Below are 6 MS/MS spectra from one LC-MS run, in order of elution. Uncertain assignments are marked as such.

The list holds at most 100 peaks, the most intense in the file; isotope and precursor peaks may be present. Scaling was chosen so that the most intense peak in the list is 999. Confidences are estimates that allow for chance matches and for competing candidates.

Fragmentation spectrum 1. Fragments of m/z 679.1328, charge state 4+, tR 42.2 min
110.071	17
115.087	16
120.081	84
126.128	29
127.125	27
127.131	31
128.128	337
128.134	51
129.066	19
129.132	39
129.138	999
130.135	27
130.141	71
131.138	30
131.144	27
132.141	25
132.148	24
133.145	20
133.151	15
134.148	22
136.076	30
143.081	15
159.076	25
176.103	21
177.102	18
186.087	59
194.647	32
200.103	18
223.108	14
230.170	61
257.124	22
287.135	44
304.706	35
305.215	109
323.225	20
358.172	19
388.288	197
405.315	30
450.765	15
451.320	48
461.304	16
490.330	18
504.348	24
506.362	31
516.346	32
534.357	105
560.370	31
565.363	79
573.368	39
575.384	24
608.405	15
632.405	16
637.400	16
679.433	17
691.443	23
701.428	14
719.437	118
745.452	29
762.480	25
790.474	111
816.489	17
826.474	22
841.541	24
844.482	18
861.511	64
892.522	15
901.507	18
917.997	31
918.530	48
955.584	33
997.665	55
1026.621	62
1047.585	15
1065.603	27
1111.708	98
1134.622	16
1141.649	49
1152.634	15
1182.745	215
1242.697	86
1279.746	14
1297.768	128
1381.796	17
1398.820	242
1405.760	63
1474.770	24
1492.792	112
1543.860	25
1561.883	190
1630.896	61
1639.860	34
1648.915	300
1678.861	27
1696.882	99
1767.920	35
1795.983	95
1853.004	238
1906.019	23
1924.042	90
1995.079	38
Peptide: (tmtpro)-KTGQAAGFSYTDANK(tmtpro)NK(tmtpro)
Confidence: high
Competing matches: K(tmtpro)TGQAAGFSYTDANK(tmtpro)NK(tmtpro) (very low)
The site of the modification is ambiguous.
Calculated mass: 2712.5017 Da
Precursor error: +0.2 ppm
Order taken from the database: K1-T2, G3-Q4
Labelled peaks (top candidate): 451.320 y(1), 565.363 y(2), 997.665 y(3), 1111.708 y(4), 1182.745 y(5), 1297.768 y(6), 1398.820 y(7), 1561.883 y(8), 1648.915 y(9), 1795.983 y(10), 1853.004 y(11), 1924.042 y(12), 1995.079 y(13), 534.357 b(2), 719.437 b(4), 790.474 b(5), 861.511 b(6), 918.530 b(7), 1065.603 b(8), 1152.634 b(9), 1381.796 y(7)-NH3, 1543.860 y(8)-H2O, 1630.896 y(9)-H2O, 917.997 y(11)-H2O(2+), 1906.019 y(12)-H2O, 516.346 b(2)-H2O, 573.368 b(3)-H2O, 701.428 b(4)-H2O, 844.482 b(6)-NH3, 901.507 b(7)-NH3, 450.765 b(7)-H2O(2+), 1047.585 b(8)-H2O, 1134.622 b(9)-H2O, 405.315 a(1), 506.362 a(2), 691.443 a(4), 762.480 a(5), 115.087 int AA-CO, 129.066 int AG, 143.081 int AA, 159.076 int TG, 186.087 int GQ, 200.103 int QA, 257.124 int GQA, 287.135 int TGQ, 358.172 int TGQA, 120.081 immonium F, 136.076 immonium Y, 305.215 tag ion, 126.128 tag reporter, 127.125 tag reporter, 127.131 tag reporter, 128.128 tag reporter, 128.134 tag reporter, 129.132 tag reporter, 129.138 tag reporter, 130.135 tag reporter, 130.141 tag reporter, 131.138 tag reporter, 131.144 tag reporter, 132.141 tag reporter, 132.148 tag reporter, 133.145 tag reporter, 133.151 tag reporter, 134.148 tag reporter

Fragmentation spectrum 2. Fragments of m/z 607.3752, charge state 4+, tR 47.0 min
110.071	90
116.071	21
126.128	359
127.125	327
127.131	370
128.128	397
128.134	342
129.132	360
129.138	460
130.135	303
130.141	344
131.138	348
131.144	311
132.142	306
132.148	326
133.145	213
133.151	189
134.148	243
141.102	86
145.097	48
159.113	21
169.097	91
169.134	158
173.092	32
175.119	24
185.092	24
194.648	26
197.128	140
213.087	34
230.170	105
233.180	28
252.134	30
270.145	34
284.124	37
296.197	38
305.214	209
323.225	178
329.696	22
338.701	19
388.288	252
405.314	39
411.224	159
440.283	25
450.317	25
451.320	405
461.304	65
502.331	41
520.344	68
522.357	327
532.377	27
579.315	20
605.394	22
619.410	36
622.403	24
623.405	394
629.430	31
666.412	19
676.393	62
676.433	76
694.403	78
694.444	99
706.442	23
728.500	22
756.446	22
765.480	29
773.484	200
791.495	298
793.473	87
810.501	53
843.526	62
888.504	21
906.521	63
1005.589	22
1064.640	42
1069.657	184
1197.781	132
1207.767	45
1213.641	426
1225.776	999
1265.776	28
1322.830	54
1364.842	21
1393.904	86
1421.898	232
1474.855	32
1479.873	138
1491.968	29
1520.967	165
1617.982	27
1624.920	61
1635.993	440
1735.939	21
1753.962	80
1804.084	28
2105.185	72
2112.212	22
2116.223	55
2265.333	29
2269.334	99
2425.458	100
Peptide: K(tmtpro)SSSVK(tmtpro)PVVDPATAK(tmtpro)
Confidence: low
Competing matches: (tmtpro)-KSSSVK(tmtpro)PVVDPATAK(tmtpro) (very low)
The site of the modification is ambiguous.
Protein: Anamorsin (Ciapin1, Q5XID1)
Location: 180-194
Species: Rattus norvegicus
Labelled peaks (top candidate): 451.320 y(1), 522.357 y(2), 623.405 y(3), 694.444 y(4), 791.495 y(5), 906.521 y(6), 1005.589 y(7), 520.344 b(2), 694.403 b(4), 793.473 b(5), 1225.776 b(6), 1322.830 b(7), 1421.898 b(8), 1520.967 b(9), 1635.993 b(10), 1804.084 b(12), 605.394 y(3)-H2O, 676.433 y(4)-H2O, 773.484 y(5)-H2O, 888.504 y(6)-H2O, 502.331 b(2)-H2O, 676.393 b(4)-H2O, 338.701 b(4)-H2O(2+), 1207.767 b(6)-H2O, 1617.982 b(10)-H2O, 405.314 a(1), 666.412 a(4), 765.480 a(5), 1197.781 a(6), 1393.904 a(8), 141.102 int PA-CO, 145.097 int AT-CO, 169.097 int PA, 169.134 int PV-CO, 173.092 int AT, 185.092 int DP-CO, 197.128 int PV, 213.087 int DP, 252.134 int PAT-H2O, 270.145 int PAT, 284.124 int DPA, 296.197 int PVV, 411.224 int PVVD, 532.377 int VK(tmtpro), 579.315 int PVVDPA, 619.410 int SVK(tmtpro), 629.430 int VK(tmtpro)P, 706.442 int SSVK(tmtpro), 728.500 int VK(tmtpro)PV, 305.214 tag ion, 126.128 tag reporter, 127.125 tag reporter, 127.131 tag reporter, 128.128 tag reporter, 128.134 tag reporter, 129.132 tag reporter, 129.138 tag reporter, 130.135 tag reporter, 130.141 tag reporter, 131.138 tag reporter, 131.144 tag reporter, 132.142 tag reporter, 132.148 tag reporter, 133.145 tag reporter, 133.151 tag reporter, 134.148 tag reporter

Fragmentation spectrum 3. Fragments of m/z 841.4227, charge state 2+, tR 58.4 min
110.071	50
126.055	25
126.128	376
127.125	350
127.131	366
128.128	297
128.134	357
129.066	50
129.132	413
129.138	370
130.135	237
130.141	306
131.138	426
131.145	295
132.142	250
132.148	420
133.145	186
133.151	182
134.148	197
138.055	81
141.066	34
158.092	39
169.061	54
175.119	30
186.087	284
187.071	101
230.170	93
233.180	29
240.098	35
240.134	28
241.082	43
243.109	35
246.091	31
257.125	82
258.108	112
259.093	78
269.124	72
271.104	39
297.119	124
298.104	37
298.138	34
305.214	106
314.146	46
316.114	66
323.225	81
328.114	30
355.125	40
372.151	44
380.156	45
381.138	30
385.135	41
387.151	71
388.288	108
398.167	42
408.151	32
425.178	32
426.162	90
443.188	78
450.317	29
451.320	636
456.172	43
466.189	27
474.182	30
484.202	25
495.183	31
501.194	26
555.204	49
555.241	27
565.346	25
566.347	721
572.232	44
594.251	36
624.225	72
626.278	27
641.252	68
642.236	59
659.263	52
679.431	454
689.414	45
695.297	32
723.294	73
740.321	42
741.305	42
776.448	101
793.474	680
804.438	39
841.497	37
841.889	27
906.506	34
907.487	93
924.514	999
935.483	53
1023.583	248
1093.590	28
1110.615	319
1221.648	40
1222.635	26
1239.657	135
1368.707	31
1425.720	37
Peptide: ANAGEESVMNLDK(tmtpro)
Confidence: very high
Calculated mass: 1680.8313 Da
Precursor error: -0.3 ppm
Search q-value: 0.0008
Protein: Succinate dehydrogenase [ubiquinone] flavoprotein subunit, mitochondrial (Sdha, Q920L2)
Location: 478-490
Species: Rattus norvegicus
Order taken from the database: A1-N2
Labelled peaks: 451.320 y(1), 566.347 y(2), 679.431 y(3), 793.474 y(4), 924.514 y(5), 1023.583 y(6), 1110.615 y(7), 1239.657 y(8), 1368.707 y(9), 1425.720 y(10), 186.087 b(2), 257.125 b(3), 314.146 b(4), 443.188 b(5), 572.232 b(6), 659.263 b(7), 776.448 y(4)-NH3, 906.506 y(5)-H2O, 907.487 y(5)-NH3, 1093.590 y(7)-NH3, 1221.648 y(8)-H2O, 1222.635 y(8)-NH3, 169.061 b(2)-NH3, 240.098 b(3)-NH3, 297.119 b(4)-NH3, 425.178 b(5)-H2O, 426.162 b(5)-NH3, 555.204 b(6)-NH3, 641.252 b(7)-H2O, 642.236 b(7)-NH3, 740.321 b(8)-H2O, 741.305 b(8)-NH3, 158.092 a(2), 129.066 int AG, 187.071 int GE, 241.082 int EE-H2O, 243.109 int NAG, 246.091 int MN, 258.108 int AGE, 259.093 int EE, 298.104 int GEE-H2O, 316.114 int GEE, 372.151 int NAGE, 387.151 int AGEE, 305.214 tag ion, 126.128 tag reporter, 127.125 tag reporter, 127.131 tag reporter, 128.128 tag reporter, 128.134 tag reporter, 129.132 tag reporter, 129.138 tag reporter, 130.135 tag reporter, 130.141 tag reporter, 131.138 tag reporter, 131.145 tag reporter, 132.142 tag reporter, 132.148 tag reporter, 133.145 tag reporter, 133.151 tag reporter, 134.148 tag reporter

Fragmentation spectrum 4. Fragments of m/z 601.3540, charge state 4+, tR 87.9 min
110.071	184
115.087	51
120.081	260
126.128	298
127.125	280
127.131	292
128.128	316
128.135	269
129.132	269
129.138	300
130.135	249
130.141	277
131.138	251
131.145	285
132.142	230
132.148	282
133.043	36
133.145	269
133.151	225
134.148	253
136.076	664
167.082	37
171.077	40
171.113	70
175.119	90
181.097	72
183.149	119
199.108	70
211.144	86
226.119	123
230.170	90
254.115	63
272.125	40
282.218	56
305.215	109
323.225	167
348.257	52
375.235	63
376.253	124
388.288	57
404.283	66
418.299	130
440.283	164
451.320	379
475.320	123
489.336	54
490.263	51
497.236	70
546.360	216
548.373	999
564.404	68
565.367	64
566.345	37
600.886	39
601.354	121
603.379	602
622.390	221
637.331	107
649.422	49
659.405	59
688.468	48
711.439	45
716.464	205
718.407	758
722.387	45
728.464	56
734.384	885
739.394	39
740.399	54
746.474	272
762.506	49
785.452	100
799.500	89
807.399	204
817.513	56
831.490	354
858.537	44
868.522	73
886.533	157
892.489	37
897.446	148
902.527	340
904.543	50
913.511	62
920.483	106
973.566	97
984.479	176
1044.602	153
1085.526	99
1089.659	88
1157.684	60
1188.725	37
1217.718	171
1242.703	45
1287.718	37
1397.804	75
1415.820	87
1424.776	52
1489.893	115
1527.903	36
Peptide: (tmtpro)-ALGGDLAAAIPSSPQPTPK(tmtpro) with an M+3 precursor
Confidence: very high
Calculated mass: 2398.3717 Da
Protein: Protein piccolo (Pclo, Q9JKS6)
Location: 579-597
Species: Rattus norvegicus
Order taken from the database: P11-Q15
Labelled peaks: 451.320 y(1), 548.373 y(2), 649.422 y(3), 746.474 y(4), 1242.703 y(9), 376.253 b(1), 489.336 b(2), 546.360 b(3), 603.379 b(4), 718.407 b(5), 831.490 b(6), 902.527 b(7), 973.566 b(8), 1044.602 b(9), 1157.684 b(10), 728.464 y(4)-H2O, 348.257 a(1), 254.115 int PSS-H2O, 272.125 int PSS, 497.236 int PSSPQ, 305.215 tag ion, 126.128 tag reporter, 127.125 tag reporter, 127.131 tag reporter, 128.128 tag reporter, 128.135 tag reporter, 129.132 tag reporter, 129.138 tag reporter, 130.135 tag reporter, 130.141 tag reporter, 131.138 tag reporter, 131.145 tag reporter, 132.142 tag reporter, 132.148 tag reporter, 133.145 tag reporter, 133.151 tag reporter, 134.148 tag reporter

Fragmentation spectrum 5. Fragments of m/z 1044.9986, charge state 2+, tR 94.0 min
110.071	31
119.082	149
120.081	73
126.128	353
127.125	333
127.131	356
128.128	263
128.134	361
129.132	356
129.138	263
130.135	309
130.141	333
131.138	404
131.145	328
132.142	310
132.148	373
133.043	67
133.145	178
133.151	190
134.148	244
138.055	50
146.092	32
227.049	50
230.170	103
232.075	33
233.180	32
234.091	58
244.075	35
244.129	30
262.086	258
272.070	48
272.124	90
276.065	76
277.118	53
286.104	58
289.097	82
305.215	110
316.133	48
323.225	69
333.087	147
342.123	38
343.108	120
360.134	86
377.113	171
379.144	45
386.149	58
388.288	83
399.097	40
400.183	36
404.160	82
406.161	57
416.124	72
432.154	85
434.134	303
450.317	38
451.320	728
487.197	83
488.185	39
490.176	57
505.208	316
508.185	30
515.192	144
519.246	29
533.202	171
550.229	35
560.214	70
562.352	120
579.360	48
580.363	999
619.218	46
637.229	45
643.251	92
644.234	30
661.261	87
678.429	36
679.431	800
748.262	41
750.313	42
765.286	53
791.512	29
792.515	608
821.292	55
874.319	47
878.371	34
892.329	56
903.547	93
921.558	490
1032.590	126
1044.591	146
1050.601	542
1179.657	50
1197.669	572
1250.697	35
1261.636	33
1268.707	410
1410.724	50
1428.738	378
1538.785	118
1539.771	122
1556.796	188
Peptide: TC(cam)DGVQC(cam)AFEELVEK(tmtpro)
Confidence: very high
Calculated mass: 2087.9828 Da
Precursor error: -0.1 ppm
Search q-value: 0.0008
Order taken from the database: T1-C2
Labelled peaks: 451.320 y(1), 580.363 y(2), 679.431 y(3), 792.515 y(4), 921.558 y(5), 1050.601 y(6), 1197.669 y(7), 1268.707 y(8), 1428.738 y(9), 1556.796 y(10), 262.086 b(2), 377.113 b(3), 434.134 b(4), 533.202 b(5), 661.261 b(6), 821.292 b(7), 892.329 b(8), 562.352 y(2)-H2O, 903.547 y(5)-H2O, 1032.590 y(6)-H2O, 1179.657 y(7)-H2O, 1250.697 y(8)-H2O, 1410.724 y(9)-H2O, 1538.785 y(10)-H2O, 1539.771 y(10)-NH3, 244.075 b(2)-H2O, 416.124 b(4)-H2O, 515.192 b(5)-H2O, 643.251 b(6)-H2O, 644.234 b(6)-NH3, 874.319 b(8)-H2O, 234.091 a(2), 505.208 a(5), 232.075 int C(cam)A, 272.124 int DGV, 276.065 int C(cam)D, 277.118 int FE, 289.097 int QC(cam), 333.087 int C(cam)DG, 360.134 int QC(cam)A, 379.144 int C(cam)AF, 400.183 int DGVQ, 406.161 int FEE, 432.154 int C(cam)DGV, 508.185 int C(cam)AFE, 519.246 int FEEL, 120.081 immonium F, 133.043 immonium C(cam), 305.215 tag ion, 126.128 tag reporter, 127.125 tag reporter, 127.131 tag reporter, 128.128 tag reporter, 128.134 tag reporter, 129.132 tag reporter, 129.138 tag reporter, 130.135 tag reporter, 130.141 tag reporter, 131.138 tag reporter, 131.145 tag reporter, 132.142 tag reporter, 132.148 tag reporter, 133.145 tag reporter, 133.151 tag reporter, 134.148 tag reporter

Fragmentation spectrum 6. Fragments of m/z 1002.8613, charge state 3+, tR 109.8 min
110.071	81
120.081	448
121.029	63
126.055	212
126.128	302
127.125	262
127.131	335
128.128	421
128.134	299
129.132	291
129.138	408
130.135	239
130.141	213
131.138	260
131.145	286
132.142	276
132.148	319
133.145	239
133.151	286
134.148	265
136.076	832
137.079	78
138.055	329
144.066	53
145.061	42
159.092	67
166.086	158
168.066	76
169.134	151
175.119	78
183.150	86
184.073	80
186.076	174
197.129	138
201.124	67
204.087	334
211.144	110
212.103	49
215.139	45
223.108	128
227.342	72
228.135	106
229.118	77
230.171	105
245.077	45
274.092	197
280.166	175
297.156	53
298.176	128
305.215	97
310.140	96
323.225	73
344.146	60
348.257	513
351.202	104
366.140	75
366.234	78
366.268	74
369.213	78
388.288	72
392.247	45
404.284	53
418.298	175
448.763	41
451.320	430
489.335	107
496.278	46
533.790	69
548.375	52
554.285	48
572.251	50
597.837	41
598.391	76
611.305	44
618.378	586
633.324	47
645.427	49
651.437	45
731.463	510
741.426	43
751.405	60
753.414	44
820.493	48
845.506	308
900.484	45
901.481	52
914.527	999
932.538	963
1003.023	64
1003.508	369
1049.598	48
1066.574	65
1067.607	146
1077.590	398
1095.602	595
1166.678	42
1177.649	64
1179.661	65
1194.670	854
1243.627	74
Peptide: (tmtpro)-LAELNSYVPVTAYTGPLVEDFLSGF
Confidence: high
Calculated mass: 3005.5598 Da
Precursor error: +0.7 ppm
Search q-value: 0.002
Protein: Ubiquitin-like modifier-activating enzyme 1 (Uba1, Q5U300)
Location: 135-159
Species: Rattus norvegicus
Peptide ends: one end was not made by the enzyme
Order taken from the database: P9-L22
Labelled peaks: 166.086 y(1), 223.108 y(2), 310.140 y(3), 418.298 b(1), 489.335 b(2), 618.378 b(3), 731.463 b(4), 845.506 b(5), 932.538 b(6), 1095.602 b(7), 1194.670 b(8), 914.527 b(6)-H2O, 1077.590 b(7)-H2O, 1177.649 b(8)-NH3, 1067.607 a(7), 1166.678 a(8), 145.061 int SG, 169.134 int VP-CO, 183.150 int PL-CO, 197.129 int VP, 201.124 int VT, 211.144 int PL, 228.135 int LN, 229.118 int VE, 245.077 int ED, 280.166 int PVT-H2O, 298.176 int PVT, 344.146 int VED, 369.213 int PVTA, 554.285 int PLVED, 633.324 int PVTAYT, 120.081 immonium F, 136.076 immonium Y, 305.215 tag ion, 126.128 tag reporter, 127.125 tag reporter, 127.131 tag reporter, 128.128 tag reporter, 128.134 tag reporter, 129.132 tag reporter, 129.138 tag reporter, 130.135 tag reporter, 130.141 tag reporter, 131.138 tag reporter, 131.145 tag reporter, 132.142 tag reporter, 132.148 tag reporter, 133.145 tag reporter, 133.151 tag reporter, 134.148 tag reporter, 137.079 immonium Y M+1

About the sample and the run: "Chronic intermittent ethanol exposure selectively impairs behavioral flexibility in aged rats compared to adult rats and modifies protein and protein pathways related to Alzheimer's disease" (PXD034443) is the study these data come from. Sample: Rattus norvegicus. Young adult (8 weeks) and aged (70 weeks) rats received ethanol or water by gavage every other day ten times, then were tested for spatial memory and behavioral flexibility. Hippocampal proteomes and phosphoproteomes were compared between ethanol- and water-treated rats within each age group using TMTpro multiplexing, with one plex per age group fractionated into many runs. Sample conditions: material: hippocampus; time: young adult (8 weeks old at start); tmt mix: ethanol gavage and water gavage rats; fraction: 9. Proteins were subjected to digestion with trypsin. The mass spectrometer used for acquisition was Q Exactive HF.